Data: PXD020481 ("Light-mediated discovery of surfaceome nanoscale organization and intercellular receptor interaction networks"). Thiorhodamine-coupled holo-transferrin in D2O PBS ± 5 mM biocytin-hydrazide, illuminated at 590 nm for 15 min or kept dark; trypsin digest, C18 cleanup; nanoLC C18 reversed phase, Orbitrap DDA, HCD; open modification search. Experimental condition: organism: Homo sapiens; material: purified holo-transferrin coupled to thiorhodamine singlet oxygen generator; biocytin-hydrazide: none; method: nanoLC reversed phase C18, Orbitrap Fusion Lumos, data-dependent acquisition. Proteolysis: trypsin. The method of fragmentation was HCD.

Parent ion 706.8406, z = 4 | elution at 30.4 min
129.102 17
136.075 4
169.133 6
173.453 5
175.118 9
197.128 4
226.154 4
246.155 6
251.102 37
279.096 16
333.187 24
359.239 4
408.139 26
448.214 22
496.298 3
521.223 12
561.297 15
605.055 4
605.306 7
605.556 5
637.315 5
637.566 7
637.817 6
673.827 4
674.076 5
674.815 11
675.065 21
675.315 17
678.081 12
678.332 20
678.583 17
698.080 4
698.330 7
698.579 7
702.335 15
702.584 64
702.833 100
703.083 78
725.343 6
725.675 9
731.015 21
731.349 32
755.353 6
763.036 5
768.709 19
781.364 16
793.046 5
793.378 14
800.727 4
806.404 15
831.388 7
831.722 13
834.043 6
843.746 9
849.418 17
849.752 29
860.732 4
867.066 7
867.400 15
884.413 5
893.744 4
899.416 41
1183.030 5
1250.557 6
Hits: {"DYELLCLDGTRKP(ox)VEEYANCHLAR": "30%"}
Peak annotations:
129.102 17 ?
136.075 4 imm(Y)
169.133 6 ?
173.453 5 ?
175.118 9 y1
197.128 4 ?
226.154 4 ?
246.155 6 y2
251.102 37 a2
279.096 16 b2
333.187 24 ?
359.239 4 y3
408.139 26 b3
448.214 22 ?
496.298 3 y4
521.223 12 b4
561.297 15 ?
605.055 4 y21++++
605.306 7 y21++++ M+1
605.556 5 y21++++ M+2
637.315 5 y22++++
637.566 7 y22++++ M+1
637.817 6 y22++++ M+2
673.827 4 ?
674.076 5 ?
674.815 11 ?
675.065 21 ?
675.315 17 ?
678.081 12 y23++++
678.332 20 y23++++ M+1
678.583 17 y23++++ M+2
698.080 4 ?
698.330 7 ?
698.579 7 ?
702.335 15 p-H2O++++
702.584 64 p-NH3++++
702.833 100 p-NH3++++ M+1
703.083 78 p-NH3++++ M+2
725.343 6 ?
725.675 9 ?
731.015 21 y19+++
731.349 32 y19+++ M+1
755.353 6 ?
763.036 5 ?
768.709 19 y20+++
781.364 16 ?
793.046 5 ?
793.378 14 ?
800.727 4 ?
806.404 15 y21+++
831.388 7 ?
831.722 13 ?
834.043 6 ?
843.746 9 ?
849.418 17 y22+++
849.752 29 y22+++ M+1
860.732 4 ?
867.066 7 ?
867.400 15 ?
884.413 5 ?
893.744 4 ?
899.416 41 ?
1183.030 5 ?
1250.557 6 ?